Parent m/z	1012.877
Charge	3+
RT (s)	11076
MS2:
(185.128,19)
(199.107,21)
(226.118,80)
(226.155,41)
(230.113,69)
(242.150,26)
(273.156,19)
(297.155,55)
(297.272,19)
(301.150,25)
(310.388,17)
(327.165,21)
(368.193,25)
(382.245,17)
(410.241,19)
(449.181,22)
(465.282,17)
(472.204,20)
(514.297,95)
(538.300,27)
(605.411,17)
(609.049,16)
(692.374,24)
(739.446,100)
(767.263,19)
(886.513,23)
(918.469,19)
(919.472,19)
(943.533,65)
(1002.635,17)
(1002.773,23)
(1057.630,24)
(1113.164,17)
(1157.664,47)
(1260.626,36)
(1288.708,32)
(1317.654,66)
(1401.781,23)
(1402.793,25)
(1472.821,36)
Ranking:
* TAGAPQALQLNEDALAALMTLGFPKPAAQK (confidence 0.90)
Protein: Holliday junction branch migration complex subunit RuvA (ruvA, Q8KFR0)
Protein's organism: Chlorobaculum tepidum
Measured neutral mass: 3035.609 Da
Order not shown by the fragments: T1-G3, P5-A16, T20-L21, P24-K25, P26-K30
Assignments:
514.30 → y5
739.45 → y7 +PK
886.51 → y8 +F
943.53 → y9 +G
1157.66 → y11 +TL
1288.71 → y12 +M
1401.78 → y13 +L
1472.82 → y14 +A
230.11 → b3 +TAG
301.15 → b4 +A
692.37 → b8-H2O
273.16 → a4
185.13 → internal AL
226.12 → internal PQ
226.16 → internal PK
242.15 → internal LQ
297.16 → internal APQ
368.19 → internal APQA
410.24 → internal PQAL
465.28 → internal PKPAA
472.20 → internal LNED
538.30 → internal PQALQ
1402.79 → y13 13C

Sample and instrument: The sample originates from Chlorobaculum tepidum TLS. Recorded for this sample: material: whole cell lysate; time: 20 hours post incubation. The enzyme used for digestion was trypsin. How were the ions fragmented? By HCD.